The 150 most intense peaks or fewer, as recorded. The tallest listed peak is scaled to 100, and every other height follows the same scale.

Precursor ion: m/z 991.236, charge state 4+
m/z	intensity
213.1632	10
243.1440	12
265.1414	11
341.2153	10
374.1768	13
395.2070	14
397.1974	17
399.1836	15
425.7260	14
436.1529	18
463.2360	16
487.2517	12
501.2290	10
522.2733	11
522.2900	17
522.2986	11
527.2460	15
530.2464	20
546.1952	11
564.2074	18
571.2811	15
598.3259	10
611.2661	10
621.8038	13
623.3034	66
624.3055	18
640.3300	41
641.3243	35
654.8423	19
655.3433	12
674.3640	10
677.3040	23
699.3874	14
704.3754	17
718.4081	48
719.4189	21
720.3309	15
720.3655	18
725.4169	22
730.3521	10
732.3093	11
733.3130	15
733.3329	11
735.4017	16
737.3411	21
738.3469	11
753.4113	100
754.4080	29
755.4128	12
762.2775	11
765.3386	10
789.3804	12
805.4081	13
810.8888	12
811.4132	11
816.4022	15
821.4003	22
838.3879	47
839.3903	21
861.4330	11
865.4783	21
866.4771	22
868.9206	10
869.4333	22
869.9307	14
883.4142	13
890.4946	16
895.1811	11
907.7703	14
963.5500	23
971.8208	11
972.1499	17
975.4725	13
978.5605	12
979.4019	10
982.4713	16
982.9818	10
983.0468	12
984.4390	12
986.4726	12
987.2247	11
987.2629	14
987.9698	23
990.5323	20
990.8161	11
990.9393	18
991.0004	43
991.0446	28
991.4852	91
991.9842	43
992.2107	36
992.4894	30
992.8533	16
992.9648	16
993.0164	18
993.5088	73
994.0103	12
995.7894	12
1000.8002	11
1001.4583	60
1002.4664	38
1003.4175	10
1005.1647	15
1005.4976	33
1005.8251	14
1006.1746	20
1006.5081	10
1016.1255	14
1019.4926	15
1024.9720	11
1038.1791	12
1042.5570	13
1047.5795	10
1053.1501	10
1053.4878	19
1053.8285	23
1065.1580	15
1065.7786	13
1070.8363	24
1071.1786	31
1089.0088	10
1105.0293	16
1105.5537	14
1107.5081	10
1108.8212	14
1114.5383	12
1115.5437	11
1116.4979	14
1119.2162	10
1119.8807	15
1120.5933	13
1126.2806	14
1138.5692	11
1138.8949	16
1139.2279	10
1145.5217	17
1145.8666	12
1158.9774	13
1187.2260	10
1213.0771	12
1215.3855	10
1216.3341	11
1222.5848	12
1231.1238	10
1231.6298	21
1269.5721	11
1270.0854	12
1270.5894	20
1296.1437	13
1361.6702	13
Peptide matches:
* NPTVDIIPLFESVDDLQNAHQIMEQLYTNPEYSK - fairly high
Mods: none
Matched intensity: 24%
Bonds covered: 11 of 33
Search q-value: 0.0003
Precursor neutral mass: 3960.915 Da
Stretches of unproven order: N1-D5, P8-L9, F10-M23, P30-K34
Peak labels: 753.4113 (b7), 623.3034 (y5), 1001.4583 (y8), 838.3879 (y7), 640.3300 (b6), 1002.4664 (y8 13C), 754.4080 (b7 13C), 963.5500 (b9), 725.4169 (a7), 737.3411 (y6), 839.3903 (y7 13C), 624.3055 (y5 13C), 735.4017 (b7-H2O), 527.2460 (b5), 621.8038 (y10++), 1296.1437 (b23++), 374.1768 (internal IME), 487.2517 (internal PLFE), 755.4128 (b7 13C2), 984.4390 (y8-NH3), 1114.5383 (y9), 1115.5437 (y9 13C), 738.3469 (y6 13C), 1024.9720 (y17-NH3++), 1089.0088 (y18-NH3++), 501.2290 (y8++)

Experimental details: The sample was sourced from Flavobacterium sp. F52. The peptides come from proteins digested with trypsin. Spectra were acquired on Orbitrap Fusion.